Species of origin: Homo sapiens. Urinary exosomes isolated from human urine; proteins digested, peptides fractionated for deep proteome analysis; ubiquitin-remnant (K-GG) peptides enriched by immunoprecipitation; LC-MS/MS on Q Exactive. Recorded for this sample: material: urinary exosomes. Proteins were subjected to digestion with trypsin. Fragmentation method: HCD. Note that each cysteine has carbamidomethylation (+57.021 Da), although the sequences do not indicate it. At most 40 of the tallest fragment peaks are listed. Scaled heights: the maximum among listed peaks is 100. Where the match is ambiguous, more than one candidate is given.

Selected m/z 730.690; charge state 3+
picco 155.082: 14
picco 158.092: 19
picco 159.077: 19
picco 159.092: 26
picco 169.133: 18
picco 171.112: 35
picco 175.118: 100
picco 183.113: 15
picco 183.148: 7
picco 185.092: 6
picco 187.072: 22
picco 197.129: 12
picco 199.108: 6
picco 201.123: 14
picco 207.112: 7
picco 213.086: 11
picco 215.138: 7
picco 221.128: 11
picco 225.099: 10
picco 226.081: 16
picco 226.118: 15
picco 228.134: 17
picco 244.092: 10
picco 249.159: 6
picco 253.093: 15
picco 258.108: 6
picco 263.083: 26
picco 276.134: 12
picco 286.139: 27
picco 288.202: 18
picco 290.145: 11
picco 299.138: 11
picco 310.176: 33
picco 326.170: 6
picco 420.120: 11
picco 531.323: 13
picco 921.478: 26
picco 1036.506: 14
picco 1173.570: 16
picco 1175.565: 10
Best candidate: GLDAATFQNVHDFNELKDR (90%)
Modified residues: none
Molecular formula: C95H144N28O32
Monoisotopic mass: 2189.0501 Da
Bond coverage: 8 of 18
Source protein: Centrosome and spindle pole-associated protein 1 (CSPP1, Q1MSJ5)
Location: 1001-1019
Protein's organism: Homo sapiens
Explained peaks:
y1-17	158.092
b2	171.112
y1	175.118
internal DAA	258.108
b3	286.139
y2	290.145
y4	531.323
y7	921.478
y8	1036.506
y9	1173.570